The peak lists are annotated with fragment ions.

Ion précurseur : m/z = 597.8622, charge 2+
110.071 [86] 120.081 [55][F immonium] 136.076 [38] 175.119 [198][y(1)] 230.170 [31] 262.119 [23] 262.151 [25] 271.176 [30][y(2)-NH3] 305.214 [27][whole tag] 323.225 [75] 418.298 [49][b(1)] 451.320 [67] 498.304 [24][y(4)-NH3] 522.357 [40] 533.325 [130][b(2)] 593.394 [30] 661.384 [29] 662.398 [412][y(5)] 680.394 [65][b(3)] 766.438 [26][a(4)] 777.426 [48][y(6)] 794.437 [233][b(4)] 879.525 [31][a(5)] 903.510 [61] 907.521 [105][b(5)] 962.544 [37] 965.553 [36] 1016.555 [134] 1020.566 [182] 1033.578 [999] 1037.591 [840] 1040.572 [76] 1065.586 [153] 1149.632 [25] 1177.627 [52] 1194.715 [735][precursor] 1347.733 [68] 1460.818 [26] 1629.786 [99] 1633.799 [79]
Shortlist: {"(+304.21)-LDFNLIR": "confident"}
Modified residues: a TMTpro tag on the N-terminus | Theoretical neutral mass: 1193.7093 Da | Cleavages seen: 6 of 6 | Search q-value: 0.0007 | Source protein: Bifunctional purine biosynthesis protein ATIC (Atic, O35567) | Species: Rattus norvegicus | Measured neutral mass: 1193.710 Da | Order not fixed by the main ion series: none

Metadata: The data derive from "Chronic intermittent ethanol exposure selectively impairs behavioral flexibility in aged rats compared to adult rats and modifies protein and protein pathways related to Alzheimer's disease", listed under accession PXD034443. The sample was prepared from Rattus norvegicus. Protease for the digest: trypsin. The instrument used was Q Exactive HF.